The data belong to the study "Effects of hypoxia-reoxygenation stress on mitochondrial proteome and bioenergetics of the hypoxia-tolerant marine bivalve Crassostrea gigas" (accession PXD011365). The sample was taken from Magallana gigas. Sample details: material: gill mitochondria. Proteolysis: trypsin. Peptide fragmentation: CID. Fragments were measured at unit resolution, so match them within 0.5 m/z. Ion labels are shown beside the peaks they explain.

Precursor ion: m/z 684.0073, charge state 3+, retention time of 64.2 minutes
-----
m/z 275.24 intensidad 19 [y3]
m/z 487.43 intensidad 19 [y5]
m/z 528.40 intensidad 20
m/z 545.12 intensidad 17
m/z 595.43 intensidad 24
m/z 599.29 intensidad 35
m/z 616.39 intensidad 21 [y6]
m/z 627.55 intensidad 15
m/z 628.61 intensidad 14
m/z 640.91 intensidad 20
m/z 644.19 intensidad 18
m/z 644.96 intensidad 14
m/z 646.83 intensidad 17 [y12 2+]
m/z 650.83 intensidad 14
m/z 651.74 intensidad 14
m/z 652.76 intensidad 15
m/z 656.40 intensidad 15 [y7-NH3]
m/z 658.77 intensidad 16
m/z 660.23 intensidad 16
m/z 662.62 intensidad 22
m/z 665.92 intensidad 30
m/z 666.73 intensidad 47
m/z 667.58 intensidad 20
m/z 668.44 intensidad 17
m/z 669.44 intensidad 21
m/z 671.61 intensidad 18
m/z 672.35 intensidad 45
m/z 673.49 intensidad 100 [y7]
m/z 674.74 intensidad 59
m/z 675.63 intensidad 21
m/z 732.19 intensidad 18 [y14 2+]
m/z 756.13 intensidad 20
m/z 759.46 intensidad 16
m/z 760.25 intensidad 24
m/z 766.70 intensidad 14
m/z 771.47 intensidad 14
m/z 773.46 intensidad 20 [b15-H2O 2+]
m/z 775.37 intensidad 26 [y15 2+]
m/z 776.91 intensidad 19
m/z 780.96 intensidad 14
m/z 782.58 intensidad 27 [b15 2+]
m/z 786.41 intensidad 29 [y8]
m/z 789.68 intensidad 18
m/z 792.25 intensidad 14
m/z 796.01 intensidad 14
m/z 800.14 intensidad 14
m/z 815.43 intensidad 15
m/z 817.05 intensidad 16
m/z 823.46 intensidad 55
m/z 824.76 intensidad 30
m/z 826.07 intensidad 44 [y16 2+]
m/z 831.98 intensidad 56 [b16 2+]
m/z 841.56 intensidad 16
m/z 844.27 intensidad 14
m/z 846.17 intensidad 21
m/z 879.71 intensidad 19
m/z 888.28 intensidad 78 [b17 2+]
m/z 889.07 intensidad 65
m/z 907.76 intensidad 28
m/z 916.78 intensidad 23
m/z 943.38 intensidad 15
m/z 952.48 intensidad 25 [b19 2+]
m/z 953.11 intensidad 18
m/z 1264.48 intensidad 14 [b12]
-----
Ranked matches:
  VNSVTSGLM(ox)EDDLGEVLGAK (99%)
Modifications: oxidation on M9 | Elemental formula: C85H144N22O34S | Monoisotopic mass: 2048.9936 Da | Bonds covered: 11 of 19